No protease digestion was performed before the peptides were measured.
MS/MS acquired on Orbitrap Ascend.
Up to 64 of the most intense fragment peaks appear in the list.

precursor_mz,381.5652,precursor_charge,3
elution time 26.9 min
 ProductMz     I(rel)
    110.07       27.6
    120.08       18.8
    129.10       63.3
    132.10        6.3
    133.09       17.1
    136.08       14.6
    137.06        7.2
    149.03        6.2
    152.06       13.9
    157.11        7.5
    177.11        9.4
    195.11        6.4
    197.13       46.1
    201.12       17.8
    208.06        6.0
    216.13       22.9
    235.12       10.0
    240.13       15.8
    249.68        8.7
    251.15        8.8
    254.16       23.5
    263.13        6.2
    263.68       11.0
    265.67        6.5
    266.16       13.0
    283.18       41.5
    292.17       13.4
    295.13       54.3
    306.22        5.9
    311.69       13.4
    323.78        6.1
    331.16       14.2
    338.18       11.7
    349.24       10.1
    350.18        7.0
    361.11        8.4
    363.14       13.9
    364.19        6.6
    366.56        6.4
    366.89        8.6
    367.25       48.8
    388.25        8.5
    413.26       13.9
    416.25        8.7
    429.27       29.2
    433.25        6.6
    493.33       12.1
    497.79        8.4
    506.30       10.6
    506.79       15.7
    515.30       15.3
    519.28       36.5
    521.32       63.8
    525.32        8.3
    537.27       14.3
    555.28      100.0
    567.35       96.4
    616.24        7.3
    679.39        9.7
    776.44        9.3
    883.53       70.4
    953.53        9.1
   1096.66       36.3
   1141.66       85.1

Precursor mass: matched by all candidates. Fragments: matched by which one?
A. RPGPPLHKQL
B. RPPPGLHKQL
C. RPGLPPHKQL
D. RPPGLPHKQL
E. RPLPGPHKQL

E fits best. The matched b and y ions number 6 for A, 6 for B, 8 for C, 8 for D and 11 for E.

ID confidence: confident, 99%
Labelled peaks: 883.53 -> b8 | 521.32 -> b5 | 367.25 -> b3 | 110.07 -> immonium H | 254.16 -> b2 | 311.69 -> y5++ | 493.33 -> a5 | 506.30 -> b9++ | 349.24 -> b3-H2O | 679.39 -> y6 | 776.44 -> y7 | 388.25 -> y3 | 497.79 -> b9-NH3++ | 525.32 -> y4 | 132.10 -> y1